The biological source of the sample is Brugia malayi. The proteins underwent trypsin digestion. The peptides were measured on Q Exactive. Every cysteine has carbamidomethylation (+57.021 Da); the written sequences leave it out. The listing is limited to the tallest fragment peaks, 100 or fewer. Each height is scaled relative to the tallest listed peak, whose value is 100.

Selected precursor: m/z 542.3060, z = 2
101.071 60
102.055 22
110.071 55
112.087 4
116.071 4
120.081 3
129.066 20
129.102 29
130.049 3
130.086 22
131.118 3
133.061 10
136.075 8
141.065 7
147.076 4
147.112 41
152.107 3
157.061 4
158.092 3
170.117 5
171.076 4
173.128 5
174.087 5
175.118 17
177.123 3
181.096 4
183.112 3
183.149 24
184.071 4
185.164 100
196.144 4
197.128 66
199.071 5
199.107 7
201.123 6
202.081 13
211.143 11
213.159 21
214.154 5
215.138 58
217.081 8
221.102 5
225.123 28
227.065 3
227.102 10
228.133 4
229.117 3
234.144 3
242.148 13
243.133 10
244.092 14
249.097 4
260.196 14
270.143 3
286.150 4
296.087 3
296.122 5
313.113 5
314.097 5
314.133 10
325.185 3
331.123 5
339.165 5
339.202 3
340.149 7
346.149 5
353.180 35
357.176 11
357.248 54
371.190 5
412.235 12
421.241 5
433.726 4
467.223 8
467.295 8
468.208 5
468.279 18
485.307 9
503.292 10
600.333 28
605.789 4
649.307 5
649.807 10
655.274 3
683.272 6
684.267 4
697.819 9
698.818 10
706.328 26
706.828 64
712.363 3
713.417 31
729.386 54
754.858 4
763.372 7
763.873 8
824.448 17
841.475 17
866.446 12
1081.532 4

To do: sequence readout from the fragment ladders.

Taking the precursor at m/z 542.3060 with its charge of 2+, we get a neutral mass of 1082.597 Da.

y series, read from the C-terminus, beginning at water plus a proton (19.018):
y1 147.112: +128.094 = K
y2 260.196: +113.084 = L/I
y3 357.248: +97.052 = P
y4 485.307: +128.059 = Q
y5 600.333: +115.026 = D
y6 713.417: +113.084 = L/I
y7 841.475: +128.058 = Q
Between the last y ion and the whole peptide (MH+): 242.13 = a gap that could be E + L/I, or K + N

b ions, from the N-terminus, starting at a proton (1.007):
b2 243.133: +242.126 = a gap that could be E + L/I, or K + N
b3 371.190: +128.057 = Q

From these steps alone: [242.126]QLDQPLK. L stands for leucine or isoleucine, which have the same mass.

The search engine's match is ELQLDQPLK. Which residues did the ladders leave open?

EL accounts for the 242.126 gap (calc. 242.127).
Whole peptide: calculated 1082.597 Da, measured 1082.597.

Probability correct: 0.99
Labelled peaks: {"y1": 147.11, "y2": 260.20, "y3": 357.25, "y4": 485.31, "y5": 600.33, "y6": 713.42, "y7": 841.48, "y7 2+": 421.24, "b2": 243.13, "b3": 371.19, "y1-H2O": 129.10, "y1-NH3": 130.09, "y4-H2O": 467.30, "y4-NH3": 468.28, "y7-NH3": 824.45, "y7-H2O 2+": 412.24, "b2-H2O": 225.12, "b3-H2O": 353.18, "a1": 102.06, "a2": 215.14, "internal QPL": 339.20, "internal QLD": 357.18, "immonium Q": 101.07}
Likely co-fragmented peptide: VINSESQHPESLQR, charge 3, m/z 541.94; its peaks: y1 175.12, b2 213.16, y4 503.29, y6 729.39, y7 866.45, y9 1081.53